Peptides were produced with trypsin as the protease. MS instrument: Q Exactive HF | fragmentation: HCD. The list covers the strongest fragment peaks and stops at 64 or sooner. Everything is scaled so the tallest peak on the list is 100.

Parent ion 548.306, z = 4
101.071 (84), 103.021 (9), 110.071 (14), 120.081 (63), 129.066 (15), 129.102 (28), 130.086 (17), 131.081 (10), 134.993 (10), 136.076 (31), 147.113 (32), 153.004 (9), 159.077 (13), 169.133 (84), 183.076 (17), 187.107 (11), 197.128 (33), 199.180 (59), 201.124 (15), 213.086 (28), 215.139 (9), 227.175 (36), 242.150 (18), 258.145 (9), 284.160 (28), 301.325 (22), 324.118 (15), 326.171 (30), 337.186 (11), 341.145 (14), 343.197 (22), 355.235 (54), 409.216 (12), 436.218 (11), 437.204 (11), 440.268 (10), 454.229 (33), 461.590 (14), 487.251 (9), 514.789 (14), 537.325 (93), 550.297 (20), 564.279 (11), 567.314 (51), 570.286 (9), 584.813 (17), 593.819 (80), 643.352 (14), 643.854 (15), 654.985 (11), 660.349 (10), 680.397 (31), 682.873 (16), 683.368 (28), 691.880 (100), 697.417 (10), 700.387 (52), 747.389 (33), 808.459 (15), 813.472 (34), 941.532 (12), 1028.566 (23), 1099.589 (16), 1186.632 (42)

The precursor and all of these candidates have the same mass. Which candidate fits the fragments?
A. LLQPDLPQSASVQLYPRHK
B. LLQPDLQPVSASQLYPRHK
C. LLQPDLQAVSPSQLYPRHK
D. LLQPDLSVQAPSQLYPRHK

(B)
Counting the matched b and y ions gives 11 for A, 18 for B, 15 for C and 12 for D.

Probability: 0.99
Fragment ions: 691.880 y12^2; 537.325 y4; 101.071 imm(Q); 169.133 int PV-28; 593.819 y10^2; 199.180 a2; 355.235 b3; 700.387 y5; 567.314 b5; 1186.632 y10; 227.175 b2; 813.472 y6; 454.229 int LQPD; 747.389 y13-17^2; 197.128 int PV; 147.113 y1; 136.076 imm(Y); 680.397 b6; 326.171 int PDL; 129.102 y1-18; 284.160 int PVS; 213.086 int PD; 683.368 y5-17; 1028.566 y8; 242.150 int LQ; 130.086 y1-17; 584.813 y10-18^2; 682.873 y12-18^2; 643.854 y11^2 M+1; 808.459 b7; 514.789 y8^2; 110.071 imm(H); 643.352 y11^2; 341.145 int QPD; 461.590 y12^3; 159.077 int SA; 941.532 y7; 187.107 int VS; 131.081 int SA-28; 440.268 y3; 570.286 int PVSASQ; 258.145 int VSA